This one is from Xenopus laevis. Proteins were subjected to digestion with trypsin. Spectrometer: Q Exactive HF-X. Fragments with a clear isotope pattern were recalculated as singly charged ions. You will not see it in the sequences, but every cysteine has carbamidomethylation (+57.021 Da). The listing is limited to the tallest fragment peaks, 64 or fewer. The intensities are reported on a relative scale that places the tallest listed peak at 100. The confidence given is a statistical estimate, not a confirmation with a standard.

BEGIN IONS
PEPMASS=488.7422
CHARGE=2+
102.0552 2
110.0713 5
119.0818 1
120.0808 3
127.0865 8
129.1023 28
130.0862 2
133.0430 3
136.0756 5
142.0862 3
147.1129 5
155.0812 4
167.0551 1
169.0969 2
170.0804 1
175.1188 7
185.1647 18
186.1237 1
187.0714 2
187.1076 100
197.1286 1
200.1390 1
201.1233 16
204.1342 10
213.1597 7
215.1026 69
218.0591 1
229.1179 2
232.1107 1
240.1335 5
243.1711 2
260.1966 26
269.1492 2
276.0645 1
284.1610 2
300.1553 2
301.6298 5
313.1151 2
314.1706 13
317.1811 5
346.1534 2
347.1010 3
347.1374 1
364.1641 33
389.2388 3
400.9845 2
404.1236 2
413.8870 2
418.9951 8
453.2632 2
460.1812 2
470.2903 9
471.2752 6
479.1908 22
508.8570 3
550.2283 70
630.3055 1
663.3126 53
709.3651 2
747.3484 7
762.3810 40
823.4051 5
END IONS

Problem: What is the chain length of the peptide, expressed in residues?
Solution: It has 9 residues.

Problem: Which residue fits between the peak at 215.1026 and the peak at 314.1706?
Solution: The gap equals 99.0680 and corresponds to valine (V), which has a residue mass of 99.0684.

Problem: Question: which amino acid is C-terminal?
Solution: Lysine [K].

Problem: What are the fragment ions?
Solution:
  129.10 y1-H2O
  130.09 y1-NH3
  133.04 immonium C(cam)
  147.11 y1
  185.16 VI-CO internal
  186.12 y2-H2O
  187.07 AD internal
  187.11 a2
  204.13 y2
  213.16 VI internal
  215.10 b2
  218.06 CG internal
  276.06 DC internal
  300.16 IAD internal
  314.17 b3
  346.15 y3-H2O
  347.10 ADC internal
  347.14 y3-NH3
  364.16 y3
  404.12 ADCG internal
  479.19 y4
  550.23 y5
  663.31 y6
  762.38 y7

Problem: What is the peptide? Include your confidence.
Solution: DVVIADCGK, probability 0.99